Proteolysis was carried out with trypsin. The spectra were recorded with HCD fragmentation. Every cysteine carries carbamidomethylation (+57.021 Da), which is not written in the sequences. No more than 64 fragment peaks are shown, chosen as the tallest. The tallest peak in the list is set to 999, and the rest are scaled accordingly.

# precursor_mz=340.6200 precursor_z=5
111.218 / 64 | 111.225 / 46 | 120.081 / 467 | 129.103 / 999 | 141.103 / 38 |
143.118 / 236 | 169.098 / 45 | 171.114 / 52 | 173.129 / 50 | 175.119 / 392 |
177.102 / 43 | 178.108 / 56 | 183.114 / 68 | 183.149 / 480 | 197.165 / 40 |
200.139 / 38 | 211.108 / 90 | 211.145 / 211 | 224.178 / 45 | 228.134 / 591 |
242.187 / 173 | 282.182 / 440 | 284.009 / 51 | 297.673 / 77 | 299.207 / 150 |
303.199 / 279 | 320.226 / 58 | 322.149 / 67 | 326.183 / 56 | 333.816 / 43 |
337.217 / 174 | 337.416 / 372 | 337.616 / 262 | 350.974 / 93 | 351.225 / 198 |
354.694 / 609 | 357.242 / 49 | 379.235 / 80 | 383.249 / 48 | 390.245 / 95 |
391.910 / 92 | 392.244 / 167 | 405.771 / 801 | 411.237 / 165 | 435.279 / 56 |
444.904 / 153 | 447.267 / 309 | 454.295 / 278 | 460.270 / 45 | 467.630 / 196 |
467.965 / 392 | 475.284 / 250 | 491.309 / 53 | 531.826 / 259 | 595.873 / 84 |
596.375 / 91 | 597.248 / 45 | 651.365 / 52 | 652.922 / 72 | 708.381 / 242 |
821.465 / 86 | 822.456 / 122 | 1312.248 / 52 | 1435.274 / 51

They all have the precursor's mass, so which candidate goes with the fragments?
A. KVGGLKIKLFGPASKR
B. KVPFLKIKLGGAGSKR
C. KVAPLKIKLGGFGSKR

C, i.e. KVAPLKIKLGGFGSKR. b and y ions matched to peaks: 3 for A, 5 for B and 17 for C.

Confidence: 99%
Marked peaks:
120.081: F immonium
141.103: b3-H2O(2+)
175.119: y1
211.145: b2-NH3
228.134: internal-LGG
282.182: b3-NH3
297.673: y5(2+)
299.207: b3
326.183: y6(2+)
337.217: p-NH3(5+)
354.694: y7(2+)
379.235: b4-NH3
390.245: y3
411.237: y8(2+)
435.279: y12(3+)
447.267: y4
467.630: y13(3+)
475.284: y9(2+)
491.309: y14(3+)
531.826: y10(2+)
595.873: y11(2+)
596.375: y11(2+) M+1
651.365: y6
708.381: y7
821.465: y8